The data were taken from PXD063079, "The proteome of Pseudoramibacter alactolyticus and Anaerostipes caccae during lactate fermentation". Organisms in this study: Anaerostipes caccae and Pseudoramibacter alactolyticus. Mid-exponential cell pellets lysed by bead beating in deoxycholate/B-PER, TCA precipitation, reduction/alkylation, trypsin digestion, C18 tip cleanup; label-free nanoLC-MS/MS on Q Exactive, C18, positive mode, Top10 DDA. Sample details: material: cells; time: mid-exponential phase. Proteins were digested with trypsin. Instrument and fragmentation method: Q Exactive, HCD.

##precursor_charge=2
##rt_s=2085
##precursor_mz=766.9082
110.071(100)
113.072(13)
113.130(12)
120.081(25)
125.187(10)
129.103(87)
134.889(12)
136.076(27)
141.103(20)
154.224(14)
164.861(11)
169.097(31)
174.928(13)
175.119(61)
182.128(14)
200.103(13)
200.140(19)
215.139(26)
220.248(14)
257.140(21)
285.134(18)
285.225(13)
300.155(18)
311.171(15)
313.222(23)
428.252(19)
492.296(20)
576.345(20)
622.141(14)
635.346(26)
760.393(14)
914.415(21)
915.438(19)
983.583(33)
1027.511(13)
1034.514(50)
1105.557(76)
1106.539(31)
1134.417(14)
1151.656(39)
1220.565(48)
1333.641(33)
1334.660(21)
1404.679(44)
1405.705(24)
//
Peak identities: 175.119: y1 +R; 635.346: y5; 1034.514: y9; 1105.557: y10 +A; 200.140: b2 +KA; 313.222: b3 +L; 428.252: b4 +D; 182.128: b2-H2O; 285.225: a3; 300.155: internal ALD; 120.081: imm F
Candidate: KALDAGINDVVFDR (prob. 0.90)
Mods: none; Elemental formula: C67H109N19O22; Error: +1.6 ppm; Intensity explained: 28%; Bond coverage: 6 of 13; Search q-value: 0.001; Taxon: Pseudoramibacter alactolyticus; Measured neutral mass: 1531.802 Da; Residues whose order the peaks leave open: K1-A2, G6-D9, V10-D13